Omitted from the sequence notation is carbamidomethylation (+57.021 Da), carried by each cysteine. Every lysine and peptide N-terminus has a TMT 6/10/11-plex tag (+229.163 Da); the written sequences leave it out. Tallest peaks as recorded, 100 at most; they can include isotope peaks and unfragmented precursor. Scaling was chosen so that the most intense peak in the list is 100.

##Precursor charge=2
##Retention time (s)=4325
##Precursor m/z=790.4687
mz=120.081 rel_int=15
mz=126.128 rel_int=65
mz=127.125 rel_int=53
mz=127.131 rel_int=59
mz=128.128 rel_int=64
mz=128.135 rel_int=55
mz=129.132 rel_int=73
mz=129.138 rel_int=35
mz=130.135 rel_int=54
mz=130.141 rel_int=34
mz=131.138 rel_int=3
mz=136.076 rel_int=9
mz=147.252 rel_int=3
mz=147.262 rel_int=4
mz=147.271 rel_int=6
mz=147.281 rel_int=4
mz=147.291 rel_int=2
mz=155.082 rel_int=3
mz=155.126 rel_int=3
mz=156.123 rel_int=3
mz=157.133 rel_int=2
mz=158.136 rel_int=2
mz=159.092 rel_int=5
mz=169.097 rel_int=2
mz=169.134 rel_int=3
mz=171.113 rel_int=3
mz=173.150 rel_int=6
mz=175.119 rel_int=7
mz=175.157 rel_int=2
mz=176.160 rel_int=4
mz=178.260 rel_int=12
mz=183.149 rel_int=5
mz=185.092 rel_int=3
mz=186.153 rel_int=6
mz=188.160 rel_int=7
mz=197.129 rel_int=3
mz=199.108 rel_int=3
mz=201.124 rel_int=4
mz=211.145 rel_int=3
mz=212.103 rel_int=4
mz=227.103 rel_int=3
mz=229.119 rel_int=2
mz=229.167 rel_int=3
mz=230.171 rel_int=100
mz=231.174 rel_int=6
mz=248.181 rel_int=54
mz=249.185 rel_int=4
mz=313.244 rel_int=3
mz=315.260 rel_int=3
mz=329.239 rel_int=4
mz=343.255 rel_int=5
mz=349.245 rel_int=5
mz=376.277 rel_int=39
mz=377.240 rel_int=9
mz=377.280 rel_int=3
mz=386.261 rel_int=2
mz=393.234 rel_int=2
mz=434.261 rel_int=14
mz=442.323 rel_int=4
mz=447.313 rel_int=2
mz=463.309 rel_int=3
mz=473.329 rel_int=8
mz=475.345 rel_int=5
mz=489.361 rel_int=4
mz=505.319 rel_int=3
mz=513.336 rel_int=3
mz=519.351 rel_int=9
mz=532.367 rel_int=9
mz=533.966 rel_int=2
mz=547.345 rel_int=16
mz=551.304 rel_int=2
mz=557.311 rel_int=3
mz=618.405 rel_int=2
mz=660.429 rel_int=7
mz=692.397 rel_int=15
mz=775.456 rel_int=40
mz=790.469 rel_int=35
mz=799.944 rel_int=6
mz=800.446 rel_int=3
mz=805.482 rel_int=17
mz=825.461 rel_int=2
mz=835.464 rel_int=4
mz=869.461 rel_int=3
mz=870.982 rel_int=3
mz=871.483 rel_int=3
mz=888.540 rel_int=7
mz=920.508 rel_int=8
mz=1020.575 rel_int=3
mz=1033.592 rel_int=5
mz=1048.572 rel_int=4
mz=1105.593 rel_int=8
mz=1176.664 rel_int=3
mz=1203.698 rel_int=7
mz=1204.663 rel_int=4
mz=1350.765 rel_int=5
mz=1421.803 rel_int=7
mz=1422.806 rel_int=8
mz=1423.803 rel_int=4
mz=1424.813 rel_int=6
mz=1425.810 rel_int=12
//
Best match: FGLLDICGVK (secure, 99%)
Precursor mass error: +1.2 ppm
Intensity explained: 74%
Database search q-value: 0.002
Neutral mass: 1578.923 Da
Peptide ends: one end was not made by the enzyme
Residues whose order the peaks leave open: none
Explained peaks:
| m/z | ion |
|---|---|
| 120.081 | immonium F |
| 126.128 | tag reporter |
| 127.125 | tag reporter |
| 127.131 | tag reporter |
| 128.128 | tag reporter |
| 128.135 | tag reporter |
| 129.132 | tag reporter |
| 129.138 | tag reporter |
| 130.135 | tag reporter |
| 130.141 | tag reporter |
| 131.138 | tag reporter |
| 230.171 | whole tag |
| 231.174 | whole tag+i |
| 349.245 | a1 |
| 376.277 | y1 |
| 377.240 | b1 |
| 377.280 | y1+i |
| 434.261 | b2 |
| 475.345 | y2 |
| 519.351 | a3 |
| 532.367 | y3 |
| 547.345 | b3 |
| 660.429 | b4 |
| 692.397 | y4 |
| 775.456 | b5 |
| 790.469 | parent^2 |
| 805.482 | y5 |
| 888.540 | b6 |
| 920.508 | y6 |
| 1020.575 | a7 |
| 1033.592 | y7 |
| 1048.572 | b7 |
| 1105.593 | b8 |
| 1176.664 | a9 |
| 1203.698 | y9 |
| 1204.663 | b9 |

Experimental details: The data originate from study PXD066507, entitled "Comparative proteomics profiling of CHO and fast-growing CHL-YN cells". The sample under study is from Cricetulus griseus. The sample: tmt channels: CHO-K1-IgG cells, CHL-YN-IgG cells, lung tissue (triplicates); fraction: 24. Digestion protease: trypsin. Mass spectrometer Orbitrap Fusion Lumos, fragmentation HCD.